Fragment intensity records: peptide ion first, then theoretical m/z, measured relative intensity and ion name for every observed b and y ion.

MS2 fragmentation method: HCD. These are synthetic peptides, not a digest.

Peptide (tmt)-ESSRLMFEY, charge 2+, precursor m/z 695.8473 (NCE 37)
182.081;36 y1
311.124;5 y2
345.193;74 b4^2
359.213;41 b1
401.735;15 b5^2
446.245;28 b2
458.192;8 y3
467.255;36 b6^2
533.277;23 b3
540.789;36 b7^2
605.310;100 b8^2
689.378;10 b4
802.462;3 b5
858.418;8 y6
933.503;10 b6
945.450;13 y7
1032.482;77 y8
1080.571;8 b7
1209.614;3 b8

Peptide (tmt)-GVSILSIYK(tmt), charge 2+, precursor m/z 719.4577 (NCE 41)
287.192;53 b1
376.276;61 y1
386.260;54 b2
473.292;100 b3
539.339;76 y2
586.376;76 b4
652.423;25 y3
699.460;62 b5
739.455;50 y4
786.492;69 b6
852.539;35 y5
899.576;16 b7
965.623;8 y6
1052.655;17 y7
1062.640;8 b8
1151.724;3 y8

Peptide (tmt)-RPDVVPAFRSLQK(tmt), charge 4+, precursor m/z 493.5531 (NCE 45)
193.639;6 b1^2
242.166;1 b2^2
299.679;100 b3^2
349.213;9 b4^2
376.276;23 y1
386.271;4 b1
398.748;11 b5^2
447.274;10 b6^2
452.265;1 b10^3
482.793;13 b7^2
504.334;12 y2
539.832;5 y7^2
556.327;3 b8^2
588.359;18 y8^2
598.351;12 b3
617.418;5 y3
634.377;2 b9^2
637.893;2 y9^2
687.427;5 y10^2
697.419;6 b4
704.450;9 y4
744.940;1 y11^2
793.467;1 y12^2
796.488;6 b5
964.578;2 b7
1175.710;2 y8

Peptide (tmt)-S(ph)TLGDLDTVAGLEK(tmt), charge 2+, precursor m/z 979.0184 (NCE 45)
376.276;100 y1
397.169;15 b1
498.216;16 b2
505.318;50 y2
611.300;7 b3
618.402;19 y3
675.424;52 y4
746.461;46 y5
783.349;11 b5
845.529;11 y6
946.577;17 y7